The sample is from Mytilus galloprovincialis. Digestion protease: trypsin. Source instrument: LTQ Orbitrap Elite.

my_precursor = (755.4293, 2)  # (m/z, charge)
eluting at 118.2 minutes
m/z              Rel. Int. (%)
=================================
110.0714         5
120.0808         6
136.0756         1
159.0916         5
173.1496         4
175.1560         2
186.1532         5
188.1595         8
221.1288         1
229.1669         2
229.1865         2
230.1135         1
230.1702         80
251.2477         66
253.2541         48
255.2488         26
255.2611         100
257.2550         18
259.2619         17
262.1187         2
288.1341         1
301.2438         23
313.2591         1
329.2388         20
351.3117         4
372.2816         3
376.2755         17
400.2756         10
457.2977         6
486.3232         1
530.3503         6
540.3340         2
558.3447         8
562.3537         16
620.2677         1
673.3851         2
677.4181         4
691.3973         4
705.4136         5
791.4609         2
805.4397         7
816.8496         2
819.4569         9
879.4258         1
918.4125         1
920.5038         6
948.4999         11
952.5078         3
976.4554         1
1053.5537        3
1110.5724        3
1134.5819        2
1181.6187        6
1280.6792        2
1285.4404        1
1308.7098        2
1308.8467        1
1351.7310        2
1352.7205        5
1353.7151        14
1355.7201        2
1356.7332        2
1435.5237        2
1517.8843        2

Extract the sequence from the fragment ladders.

The uncharged mass of the precursor at m/z 755.4293 (2+) is 1508.844 Da.

y ions read from the C-terminal end; the starting point is water plus a proton (19.018):
y1 376.2755: +357.2577 = K(+229.16)
y2 562.3537: +186.0782 = W
y3 691.3973: +129.0436 = E
y4 805.4397: +114.0424 = N
y5 952.5078: +147.0681 = F
y6 1053.5537: +101.0459 = T
y7 1110.5724: +57.0187 = G
y8 1181.6187: +71.0463 = A
MH+ exceeds the last y ion by 328.23, corresponding to V with the terminal +229.16

b ladder (N-terminus first), start = proton (1.007):
b1 329.2388: +328.2315 = V with the terminal +229.16
b2 400.2756: +71.0368 = A
b3 457.2977: +57.0221 = G
b4 558.3447: +101.0470 = T
b5 705.4136: +147.0689 = F
b6 819.4569: +114.0433 = N
b7 948.4999: +129.0430 = E
b8 1134.5819: +186.0820 = W
MH+ minus water minus the last b ion: 357.26 = K(+229.16)

Answer: the peptide is (+229.16)-VAGTFNEWK(+229.16), with calculated mass 1508.839 Da.

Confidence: 99%
Fragment ions: 120.0808 = Imm-F, 159.0916 = Imm-W, 230.1135 = internal AGT, 230.1702 = cleaved tag, 301.2438 = a1, 329.2388 = b1, 372.2816 = a2, 376.2755 = y1, 400.2756 = b2, 457.2977 = b3, 530.3503 = a4, 540.3340 = b4-H2O, 558.3447 = b4, 562.3537 = y2, 673.3851 = y3-H2O, 677.4181 = a5, 691.3973 = y3, 705.4136 = b5, 791.4609 = a6, 805.4397 = y4, 819.4569 = b6, 920.5038 = a7, 948.4999 = b7, 952.5078 = y5, 1053.5537 = y6, 1110.5724 = y7, 1134.5819 = b8, 1181.6187 = y8